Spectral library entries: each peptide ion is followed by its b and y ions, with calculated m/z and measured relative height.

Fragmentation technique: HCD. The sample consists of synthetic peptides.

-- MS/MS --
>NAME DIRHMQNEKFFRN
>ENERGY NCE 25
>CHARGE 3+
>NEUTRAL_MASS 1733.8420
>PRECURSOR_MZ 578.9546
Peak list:
	133.061 428 <y1>
	229.118 63 <b2>
	356.200 204 <y5^2>
	385.219 128 <b3>
	391.192 332 <b6^2>
	420.722 119 <y6^2>
	436.230 115 <y3>
	448.214 311 <b7^2>
	477.743 130 <y7^2>
	512.735 726 <b8^2>
	522.278 380 <b4>
	541.773 93 <y8^2>
	576.783 680 <b9^2>
	583.299 999 <y4>
	607.293 200 <y9^2>
	650.317 210 <b10^2>
	653.319 179 <b5>
	675.822 129 <y10^2>
	711.394 464 <y5>
	781.377 140 <b6>
	801.902 78 <b12^2>
	840.436 112 <y6>
	895.420 72 <b7>
	954.479 191 <y7>
	1024.463 190 <b8>

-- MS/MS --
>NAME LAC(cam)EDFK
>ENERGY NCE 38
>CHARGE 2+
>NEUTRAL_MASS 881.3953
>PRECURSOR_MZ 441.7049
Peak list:
	147.113 999 <y1>
	185.128 209 <b2>
	294.181 867 <y2>
	409.208 318 <y3>
	538.251 163 <y4>
	698.281 351 <y5>
	769.319 408 <y6>

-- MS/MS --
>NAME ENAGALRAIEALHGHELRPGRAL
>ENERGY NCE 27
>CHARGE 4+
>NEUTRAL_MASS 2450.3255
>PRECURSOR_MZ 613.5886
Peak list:
	132.102 435 <y1>
	203.139 27 <y2>
	244.093 232 <b2>
	315.130 75 <b3>
	391.753 463 <y7^2>
	414.899 307 <y11^3>
	452.593 52 <y12^3>
	456.275 34 <y8^2>
	476.272 146 <y13^3>
	514.271 34 <b15^3>
	519.287 65 <y14^3>
	524.804 82 <y9^2>
	548.791 56 <b11^2>
	553.315 547 <y10^2>
	556.273 42 <b6>
	594.980 77 <b17^3>
	605.333 249 <b12^2>
	621.844 736 <y11^2>
	632.694 57 <y17^3>
	670.389 146 <y18^3>
	678.386 152 <y12^2>
	679.364 60 <b19^3>
	694.068 101 <y19^3>
	698.371 63 <b20^3>
	712.374 66 <b7>
	713.075 858 <y20^3>
	713.905 216 <y13^2>
	736.754 999 <y21^3>
	774.768 177 <y22^3>
	778.426 267 <y14^2>
	870.487 54 <y16^2>
	1096.575 60 <b11>
	1209.659 47 <b12>

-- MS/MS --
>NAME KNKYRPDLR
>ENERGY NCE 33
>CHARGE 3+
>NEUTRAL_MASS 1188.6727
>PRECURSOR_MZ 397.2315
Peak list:
	175.119 909 <y1>
	243.145 38 <b2>
	288.203 595 <y2>
	328.696 48 <y5^2>
	410.227 140 <y6^2>
	474.275 393 <y7^2>
	500.283 208 <y4>
	531.296 999 <y8^2>

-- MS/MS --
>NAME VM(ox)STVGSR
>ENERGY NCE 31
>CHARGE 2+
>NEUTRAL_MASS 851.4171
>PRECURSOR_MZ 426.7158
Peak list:
	175.119 62 <y1>
	247.111 155 <b2>
	319.172 116 <y3>
	418.241 68 <y4>
	519.289 156 <y5>
	606.321 999 <y6>
	753.356 174 <y7>

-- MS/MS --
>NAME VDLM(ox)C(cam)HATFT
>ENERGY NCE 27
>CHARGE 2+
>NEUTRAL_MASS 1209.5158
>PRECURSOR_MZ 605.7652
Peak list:
	120.066 561 <y1>
	215.103 537 <b2>
	267.134 728 <y2>
	328.187 169 <b3>
	368.182 34 <y3>
	386.659 41 <b6^2>
	422.178 111 <b7^2>
	472.702 399 <b8^2>
	475.222 112 <b4>
	498.717 304 <y8^2>
	546.236 197 <b9^2>
	576.278 113 <y5>
	736.308 270 <y6>
	772.312 109 <b6>
	843.349 297 <b7>
	883.344 439 <y7>
	944.396 999 <b8>
	996.428 501 <y8>
	1091.465 239 <b9>
	1111.455 646 <y9>

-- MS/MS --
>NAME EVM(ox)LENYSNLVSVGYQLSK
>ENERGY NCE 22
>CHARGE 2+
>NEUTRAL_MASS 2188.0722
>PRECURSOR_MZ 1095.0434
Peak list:
	147.113 39 <y1>
	234.145 156 <y2>
	347.229 145 <y3>
	376.154 147 <b3>
	475.287 166 <y4>
	489.238 76 <b4>
	618.280 161 <b5>
	638.351 89 <y5>
	695.372 959 <y6>
	732.323 75 <b6>
	794.441 193 <y7>
	881.473 999 <y8>
	895.387 194 <b7>
	907.470 17 <y16^2>
	980.541 291 <y9>
	980.988 126 <y17^2>
	982.419 53 <b8>
	1093.625 112 <y10>
	1207.668 112 <y11>
	1209.546 203 <b10>
	1294.700 329 <y12>
	1308.614 314 <b11>
	1395.646 43 <b12>
	1457.763 138 <y13>
	1494.714 78 <b13>
	1551.736 16 <b14>
	1571.806 209 <y14>
	1700.849 84 <y15>
	1714.799 19 <b15>
	1813.933 35 <y16>
	1842.858 19 <b16>
	1955.942 9 <b17>

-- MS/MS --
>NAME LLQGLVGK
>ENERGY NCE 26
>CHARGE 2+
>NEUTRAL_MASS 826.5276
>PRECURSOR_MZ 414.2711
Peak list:
	147.113 28 <y1>
	204.134 200 <y2>
	227.175 324 <b2>
	301.187 56 <y6^2>
	303.203 140 <y3>
	355.234 38 <b3>
	357.729 80 <y7^2>
	412.255 21 <b4>
	416.287 32 <y4>
	473.308 401 <y5>
	525.340 10 <b5>
	601.367 999 <y6>
	624.408 3 <b6>
	714.451 347 <y7>

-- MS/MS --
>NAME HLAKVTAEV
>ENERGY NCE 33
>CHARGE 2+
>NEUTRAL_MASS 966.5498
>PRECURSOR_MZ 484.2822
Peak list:
	118.086 220 <y1>
	247.129 104 <y2>
	251.150 999 <b2>
	275.179 29 <b5^2>
	318.166 38 <y3>
	322.187 193 <b3>
	325.703 126 <b6^2>
	359.211 29 <y7^2>
	361.221 240 <b7^2>
	419.214 48 <y4>
	425.743 298 <b8^2>
	450.282 174 <b4>
	518.282 37 <y5>
	549.351 210 <b5>
	646.377 60 <y6>
	650.398 176 <b6>
	717.414 429 <y7>
	721.436 166 <b7>
	830.498 188 <y8>
	850.478 156 <b8>

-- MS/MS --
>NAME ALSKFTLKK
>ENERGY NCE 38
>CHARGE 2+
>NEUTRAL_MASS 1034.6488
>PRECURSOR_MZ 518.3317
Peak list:
	147.113 842 <y1>
	185.128 714 <b2>
	272.160 105 <b3>
	275.208 514 <y2>
	382.755 88 <y6^2>
	388.292 242 <y3>
	400.255 55 <b4>
	426.271 313 <y7^2>
	482.813 170 <y8^2>
	489.340 414 <y4>
	547.324 169 <b5>
	636.408 743 <y5>
	648.372 134 <b6>
	761.456 100 <b7>
	764.503 208 <y6>
	851.535 999 <y7>
	889.551 50 <b8>
	964.619 47 <y8>

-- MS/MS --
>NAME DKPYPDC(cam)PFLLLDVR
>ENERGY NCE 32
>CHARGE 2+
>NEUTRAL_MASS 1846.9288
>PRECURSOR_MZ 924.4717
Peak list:
	175.119 101 <y1>
	244.129 91 <b2>
	274.187 999 <y2>
	341.182 35 <b3>
	389.214 108 <y3>
	486.797 16 <y8^2>
	502.298 75 <y4>
	504.245 83 <b4>
	566.813 81 <y9^2>
	601.298 11 <b5>
	615.382 96 <y5>
	672.853 472 <y11^2>
	716.325 37 <b6>
	728.466 62 <y6>
	754.384 96 <y12^2>
	802.911 137 <y13^2>
	866.958 84 <y14^2>
	875.535 35 <y7>
	876.356 12 <b7>
	972.588 461 <y8>
	1132.618 342 <y9>
	1233.561 17 <b10>
	1247.645 108 <y10>
	1344.698 950 <y11>
	1459.729 19 <b12>
	1507.761 78 <y12>
	1574.756 64 <b13>
	1604.814 137 <y13>